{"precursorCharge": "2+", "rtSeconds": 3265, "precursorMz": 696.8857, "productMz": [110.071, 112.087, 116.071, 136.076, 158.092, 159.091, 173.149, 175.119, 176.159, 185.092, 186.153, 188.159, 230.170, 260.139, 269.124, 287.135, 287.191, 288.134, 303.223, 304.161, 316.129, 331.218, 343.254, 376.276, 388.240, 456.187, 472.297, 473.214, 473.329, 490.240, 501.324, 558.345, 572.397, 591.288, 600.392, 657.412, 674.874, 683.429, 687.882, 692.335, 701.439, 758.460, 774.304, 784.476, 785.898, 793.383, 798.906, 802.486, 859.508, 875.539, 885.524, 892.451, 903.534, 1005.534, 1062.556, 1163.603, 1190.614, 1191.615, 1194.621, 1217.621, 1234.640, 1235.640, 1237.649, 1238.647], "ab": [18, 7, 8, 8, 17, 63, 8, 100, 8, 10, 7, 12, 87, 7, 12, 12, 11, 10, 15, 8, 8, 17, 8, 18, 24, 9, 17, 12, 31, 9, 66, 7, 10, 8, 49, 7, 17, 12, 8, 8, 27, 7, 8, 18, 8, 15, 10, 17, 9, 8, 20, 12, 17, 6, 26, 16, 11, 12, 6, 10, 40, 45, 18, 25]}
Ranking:
1) [+229.1629]-TGLVTTTWER: 0.99
Modified residues: a TMT 6/10/11-plex tag on the N-terminus
Elemental formula: C59[13C]4H102N15[15N]O19
Calculated monoisotopic mass: 1391.7612 Da
Mass error: -3.1 ppm
Intensity explained: 65%
Bond coverage: 9 of 9
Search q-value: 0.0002
Measured neutral mass: 1391.757 Da
Assigned peaks: 112.087 imm. R-NH3 | 158.092 y1-NH3 | 159.091 imm. W | 175.119 y1 | 230.170 cleaved tag | 260.139 int TW-CO | 287.135 y2-NH3 | 288.134 int TW | 303.223 a1 | 304.161 y2 | 316.129 int WE | 331.218 b1 | 388.240 b2 | 473.214 y3-NH3 | 473.329 a3 | 490.240 y3 | 501.324 b3 | 572.397 a4 | 591.288 y4 | 600.392 b4 | 683.429 b5-H2O | 687.882 prec-H2O(2+) | 692.335 y5 | 701.439 b5 | 784.476 b6-H2O | 793.383 y6 | 802.486 b6 | 875.539 a7 | 885.524 b7-H2O | 892.451 y7 | 903.534 b7 | 1005.534 y8 | 1062.556 y9

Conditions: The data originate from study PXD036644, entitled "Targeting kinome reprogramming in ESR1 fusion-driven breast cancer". Species in the dataset: Homo sapiens and Mus musculus. Experimental condition: material: patient-derived xenograft tumor; clinical group: ER-positive breast cancer; fraction: 04. The proteins underwent trypsin digestion. MS instrument: LTQ Orbitrap | fragmentation: HCD.